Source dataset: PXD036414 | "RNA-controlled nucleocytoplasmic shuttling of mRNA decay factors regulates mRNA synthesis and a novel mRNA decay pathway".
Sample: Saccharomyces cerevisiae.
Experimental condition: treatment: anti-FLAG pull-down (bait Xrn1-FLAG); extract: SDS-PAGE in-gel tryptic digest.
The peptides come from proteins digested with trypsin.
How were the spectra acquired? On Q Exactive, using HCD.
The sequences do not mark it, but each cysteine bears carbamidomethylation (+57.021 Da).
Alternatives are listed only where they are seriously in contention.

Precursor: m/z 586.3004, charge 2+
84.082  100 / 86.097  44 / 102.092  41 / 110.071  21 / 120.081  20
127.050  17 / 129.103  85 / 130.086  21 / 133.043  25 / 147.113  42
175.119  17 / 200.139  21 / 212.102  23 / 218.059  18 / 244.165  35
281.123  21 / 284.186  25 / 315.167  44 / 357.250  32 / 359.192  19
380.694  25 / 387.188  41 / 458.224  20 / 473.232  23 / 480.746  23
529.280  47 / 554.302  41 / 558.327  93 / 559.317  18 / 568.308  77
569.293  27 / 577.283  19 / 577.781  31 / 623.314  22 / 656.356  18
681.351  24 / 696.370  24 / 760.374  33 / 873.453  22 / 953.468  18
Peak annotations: y1 +R (175.119); y5 (623.314); y6 +H (760.374); y6++ (380.694); y7 +L (873.453); y8++ +S (480.746); y9++ +P (529.280); b2 +NP (212.102); y5-CH4SO (559.317); b3-H2O (281.123); p-H2O++ (577.283); p-NH3++ (577.781); imm(L/I) (86.097); imm(H) (110.071)
Sequences that fit:
1. NPSLHLSM(+15.99)TR (high, 99%)
Formula: C48H82N16O16S
Explained intensity: 28%
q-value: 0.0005
Protein: Nucleolar protein 4 (NOP4, P37838)